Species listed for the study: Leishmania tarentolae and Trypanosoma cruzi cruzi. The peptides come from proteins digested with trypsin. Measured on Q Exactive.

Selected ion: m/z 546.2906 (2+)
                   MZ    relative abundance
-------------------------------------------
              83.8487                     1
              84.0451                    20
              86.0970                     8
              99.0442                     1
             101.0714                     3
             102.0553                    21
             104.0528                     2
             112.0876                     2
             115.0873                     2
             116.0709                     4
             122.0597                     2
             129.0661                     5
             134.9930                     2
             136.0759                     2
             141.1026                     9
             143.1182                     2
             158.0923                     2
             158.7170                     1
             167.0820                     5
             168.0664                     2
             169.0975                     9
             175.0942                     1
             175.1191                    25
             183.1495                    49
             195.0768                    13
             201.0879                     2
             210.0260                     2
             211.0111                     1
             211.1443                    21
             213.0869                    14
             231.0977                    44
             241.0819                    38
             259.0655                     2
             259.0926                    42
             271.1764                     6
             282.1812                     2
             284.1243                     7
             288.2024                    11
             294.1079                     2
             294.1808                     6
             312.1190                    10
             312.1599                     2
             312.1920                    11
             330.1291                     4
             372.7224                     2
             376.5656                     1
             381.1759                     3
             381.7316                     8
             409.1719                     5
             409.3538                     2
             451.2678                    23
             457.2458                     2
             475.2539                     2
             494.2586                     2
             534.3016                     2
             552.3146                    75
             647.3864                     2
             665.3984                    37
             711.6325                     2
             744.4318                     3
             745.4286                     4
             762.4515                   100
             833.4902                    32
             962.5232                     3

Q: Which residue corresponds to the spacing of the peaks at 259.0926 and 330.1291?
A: Here the gap is 71.0365, a match for alanine (A) with its residue mass of 71.0371.

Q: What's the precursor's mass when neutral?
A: M = (m/z − 1.00728) × 2 = 1090.567 Da.

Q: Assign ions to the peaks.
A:
- 175.1191: y1
- 288.2024: y2
- 451.2678: y3
- 552.3146: y4
- 665.3984: y5
- 762.4515: y6
- 381.7316: y6++
- 833.4902: y7
- 962.5232: y8
- 259.0926: b2
- 330.1291: b3
- 158.0923: y1-NH3
- 271.1764: y2-NH3
- 534.3016: y4-H2O
- 647.3864: y5-H2O
- 744.4318: y6-H2O
- 745.4286: y6-NH3
- 372.7224: y6-H2O++
- 241.0819: b2-H2O
- 312.1190: b3-H2O
- 409.1719: b4-H2O
- 102.0553: a1
- 231.0977: a2
- 141.1026: internal AP-CO
- 169.0975: internal AP
- 183.1495: internal PL-CO
- 201.0879: internal EA
- 211.1443: internal PL
- 282.1812: internal APL
- 294.1808: internal PLT-H2O
- 312.1920: internal PLT
- 475.2539: internal PLTY
- 84.0451: imm(E-H2O)
- 86.0970: imm(L/I)
- 112.0876: imm(R-NH3)
- 136.0759: imm(Y)

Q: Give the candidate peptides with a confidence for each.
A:
1. EEAPLTYLR [very strong]

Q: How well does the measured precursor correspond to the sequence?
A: We calculate m/z 546.2902, so the error is +0.7 ppm.

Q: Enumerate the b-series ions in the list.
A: b2 and b3.